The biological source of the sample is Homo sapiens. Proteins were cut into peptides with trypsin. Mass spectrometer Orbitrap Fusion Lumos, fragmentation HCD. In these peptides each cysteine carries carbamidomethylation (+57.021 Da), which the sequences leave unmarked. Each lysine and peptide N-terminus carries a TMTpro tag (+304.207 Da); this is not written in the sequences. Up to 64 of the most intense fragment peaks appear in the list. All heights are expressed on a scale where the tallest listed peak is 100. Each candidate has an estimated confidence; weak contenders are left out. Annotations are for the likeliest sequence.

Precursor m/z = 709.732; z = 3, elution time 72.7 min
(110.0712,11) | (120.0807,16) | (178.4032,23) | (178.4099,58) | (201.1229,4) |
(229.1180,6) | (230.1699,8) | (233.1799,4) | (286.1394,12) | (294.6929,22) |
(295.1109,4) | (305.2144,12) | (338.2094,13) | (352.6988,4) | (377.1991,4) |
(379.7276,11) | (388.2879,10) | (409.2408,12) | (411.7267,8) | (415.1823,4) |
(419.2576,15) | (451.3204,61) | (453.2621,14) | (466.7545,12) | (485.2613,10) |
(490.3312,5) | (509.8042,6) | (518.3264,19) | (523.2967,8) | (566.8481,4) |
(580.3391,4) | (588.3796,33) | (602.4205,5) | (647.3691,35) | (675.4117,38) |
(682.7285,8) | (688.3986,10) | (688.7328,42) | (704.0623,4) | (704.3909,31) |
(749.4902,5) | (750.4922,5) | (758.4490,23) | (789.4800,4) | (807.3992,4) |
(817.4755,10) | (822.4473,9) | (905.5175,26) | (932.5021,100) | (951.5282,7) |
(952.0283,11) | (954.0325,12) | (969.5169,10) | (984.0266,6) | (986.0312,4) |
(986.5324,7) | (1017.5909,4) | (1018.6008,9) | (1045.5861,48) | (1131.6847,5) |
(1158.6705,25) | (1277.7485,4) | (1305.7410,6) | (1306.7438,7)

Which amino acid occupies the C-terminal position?
Lysine, i.e. K.

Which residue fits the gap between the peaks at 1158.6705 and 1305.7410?
A residue mass of 147.0684, that of phenylalanine (F), matches the observed gap of 147.0705.

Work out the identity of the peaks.
imm(H) at 110.0712, imm(F) at 120.0807, int. VE-CO at 201.1229, int. VE at 229.1180, int. VEG at 286.1394, y2²⁺ at 294.6929, int. FM(ox) at 295.1109, intact tag at 305.2144, y3²⁺ at 338.2094, y4-CH4SO²⁺ at 379.7276, y4²⁺ at 411.7267, int. EGLD at 415.1823, b1 at 419.2576, y1 at 451.3204, y5-CH4SO²⁺ at 453.2621, y5²⁺ at 485.2613, a2 at 490.3312, b2 at 518.3264, y2 at 588.3796, b3 at 647.3691, y3 at 675.4117, prec-CH4SO³⁺ at 688.3986, prec-NH3³⁺ at 704.0623, b4 at 704.3909, y4-CH4SO at 758.4490, a5 at 789.4800, b5 at 817.4755, y4 at 822.4473, y5-CH4SO at 905.5175, b6 at 932.5021, y5 at 969.5169, a7 at 1017.5909, y6-CH4SO at 1018.6008, b7 at 1045.5861, y7-CH4SO at 1131.6847, b8 at 1158.6705, a9 at 1277.7485, b9 at 1305.7410, b9 13C at 1306.7438

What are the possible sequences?
NVEGLDLLFM(ox)SHK
Chance of being right: 99%

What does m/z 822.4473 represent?
m/z 822.4473 is identified as y4, representing the last 4 residues (MSHK), charge 1+.

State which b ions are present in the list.
b1, b2, b3, b4, b5, b6, b7, b8 and b9.

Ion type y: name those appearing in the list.
y1, y2, y3, y4 and y5.

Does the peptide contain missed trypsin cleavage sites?
None were missed.